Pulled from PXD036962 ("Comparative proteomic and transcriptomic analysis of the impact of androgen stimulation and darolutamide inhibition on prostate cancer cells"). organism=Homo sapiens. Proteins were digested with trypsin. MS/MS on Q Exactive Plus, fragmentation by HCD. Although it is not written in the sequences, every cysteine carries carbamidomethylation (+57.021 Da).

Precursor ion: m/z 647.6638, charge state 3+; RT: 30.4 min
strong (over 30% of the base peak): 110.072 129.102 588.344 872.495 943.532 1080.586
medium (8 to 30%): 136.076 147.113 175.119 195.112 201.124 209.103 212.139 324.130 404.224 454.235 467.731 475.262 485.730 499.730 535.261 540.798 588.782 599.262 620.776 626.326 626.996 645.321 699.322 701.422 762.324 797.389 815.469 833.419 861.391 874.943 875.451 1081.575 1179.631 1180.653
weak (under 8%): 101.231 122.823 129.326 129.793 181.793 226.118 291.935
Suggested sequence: KM(+15.99)EGHYVHAGNIIATQR
How sure: 0.99
Other possibilities: nothing close
Modifications: oxidation on M2
Elemental formula: C83H133N27O25S
Monoisotopic mass: 1939.9687 Da
Cleavages seen: 12 of 16
From protein: Large ribosomal subunit protein bL27m (MRPL27, Q9P0M9)
Location: 55-71
Organism: Homo sapiens
Order not fixed by the main ion series: K1-M2, E3-H5, T15-Q16
What each peak is: imm H (110.072), imm Y (136.076), y1 (175.119), internal-HA (209.103), b2-CH4SO (212.139), internal-EGH (324.130), y3 (404.224), y4 (475.262), b8++ (499.730), b5-CH4SO (535.261), y10++ (540.798), y5 (588.344), b5 (599.262), b11++ (620.776), precursor-CH4SO+++ (626.326), y6 (701.422), b6 (762.324), b7-CH4SO (797.389), y7 (815.469), y15++ (833.419), b7 (861.391), y8 (872.495), y9 (943.532), y10 (1080.586)